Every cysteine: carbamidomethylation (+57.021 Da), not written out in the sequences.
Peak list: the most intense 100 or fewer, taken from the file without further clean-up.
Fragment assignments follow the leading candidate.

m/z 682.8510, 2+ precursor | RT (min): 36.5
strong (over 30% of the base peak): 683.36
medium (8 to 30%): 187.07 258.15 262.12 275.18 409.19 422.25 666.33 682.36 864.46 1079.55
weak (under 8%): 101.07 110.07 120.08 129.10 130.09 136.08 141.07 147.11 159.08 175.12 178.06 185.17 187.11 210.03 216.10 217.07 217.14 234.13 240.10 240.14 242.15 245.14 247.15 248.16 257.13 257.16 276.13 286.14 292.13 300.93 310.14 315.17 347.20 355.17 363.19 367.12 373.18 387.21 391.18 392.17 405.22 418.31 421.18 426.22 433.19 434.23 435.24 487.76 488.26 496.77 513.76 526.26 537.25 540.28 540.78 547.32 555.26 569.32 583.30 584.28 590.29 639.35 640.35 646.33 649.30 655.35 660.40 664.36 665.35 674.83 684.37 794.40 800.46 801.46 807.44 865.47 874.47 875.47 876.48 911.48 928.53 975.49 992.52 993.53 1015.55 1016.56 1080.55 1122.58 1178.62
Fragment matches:
y1+ +K 147.11
y3+ +AE 347.20
y4+ +S 434.23
y5+ +L 547.32
y6+ +I 660.40
y7+ +M[Oxidation] 807.44
y8+ +G 864.46
y9+ +Q 992.52
y9++ 496.77
y10+ +S 1079.55
y10++ 540.28
y11+ +V 1178.62
b2+ +GE 187.07
b3+ +V 286.14
b4+ +S 373.18
y1-H2O+ 129.10
y1-NH3+ 130.09
y8-CH4SO+ 800.46
y9-NH3+ 975.49
y9-H2O++ 487.76
y10-CH4SO+ 1015.55
b4-H2O+ 355.17
a2+ 159.08
a3+ 258.15
int VSQ 315.17
immonium Q 101.07
y4+ isotope 435.24
y10++ isotope 540.78
y8-CH4SO+ isotope 801.46
y8+ isotope 865.47
y9+ isotope 993.53
y10-CH4SO+ isotope 1016.56
y10+ isotope 1080.55
Putative peptide: GEVSQGM[Oxidation]ILSAEK (99%)
Molecular formula: C56H97N15O22S
Mass error: +16.2 ppm
Intensity explained: 29%
Bond coverage: 10 of 12
Precursor neutral mass: 1363.687 Da

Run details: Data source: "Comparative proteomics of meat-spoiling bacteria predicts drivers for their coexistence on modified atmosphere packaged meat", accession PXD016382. Enzyme used for proteolysis: trypsin. Instrument and fragmentation method: Q Exactive HF-X, HCD.